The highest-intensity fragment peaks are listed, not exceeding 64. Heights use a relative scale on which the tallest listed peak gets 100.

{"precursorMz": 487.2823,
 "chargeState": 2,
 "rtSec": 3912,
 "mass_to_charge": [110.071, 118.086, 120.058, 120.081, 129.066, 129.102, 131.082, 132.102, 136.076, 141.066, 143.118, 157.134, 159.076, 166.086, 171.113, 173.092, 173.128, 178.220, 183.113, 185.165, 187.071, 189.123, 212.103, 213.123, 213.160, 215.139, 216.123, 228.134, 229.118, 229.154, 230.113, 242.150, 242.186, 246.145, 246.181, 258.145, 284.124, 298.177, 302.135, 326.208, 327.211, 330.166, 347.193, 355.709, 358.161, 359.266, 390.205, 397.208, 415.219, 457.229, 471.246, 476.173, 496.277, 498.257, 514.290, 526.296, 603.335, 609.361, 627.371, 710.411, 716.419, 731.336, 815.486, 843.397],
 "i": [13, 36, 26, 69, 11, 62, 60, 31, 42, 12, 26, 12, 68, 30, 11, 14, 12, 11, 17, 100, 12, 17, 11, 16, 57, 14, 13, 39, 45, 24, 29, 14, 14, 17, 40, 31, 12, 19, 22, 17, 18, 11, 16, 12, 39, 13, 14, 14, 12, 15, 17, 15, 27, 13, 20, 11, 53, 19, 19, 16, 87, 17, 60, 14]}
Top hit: SAVLDELKV 0.99
Chemical formula: C43H76N10O15
Calculated monoisotopic mass: 972.5492 Da
Explained intensity: 33%
Bonds covered: 6 of 8
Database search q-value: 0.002
Protein match: Carbamoyl-phosphate synthase [ammonia], mitochondrial (CPS1, P31327)
Position in protein: 1093-1101
Order taken from the database: S1-A2, D5-E6
Annotation:
118.086,y1
246.181,y2
359.266,y3
603.335,y5
716.419,y6
815.486,y7
159.076,b2
258.145,b3
229.154,y2-NH3
141.066,b2-H2O
131.082,a2
358.161,int(LDE)
457.229,int(VLDE)
471.246,int(LDEL)

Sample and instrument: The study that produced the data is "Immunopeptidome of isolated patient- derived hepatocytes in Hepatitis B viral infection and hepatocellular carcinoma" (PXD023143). The sample was taken from Homo sapiens. Sample details: extract: HLA-I bound peptides (immunoprecipitation). Note that the peptides were measured with no protease digestion. Peptides were fragmented with HCD and the spectra were recorded on Orbitrap Fusion Lumos.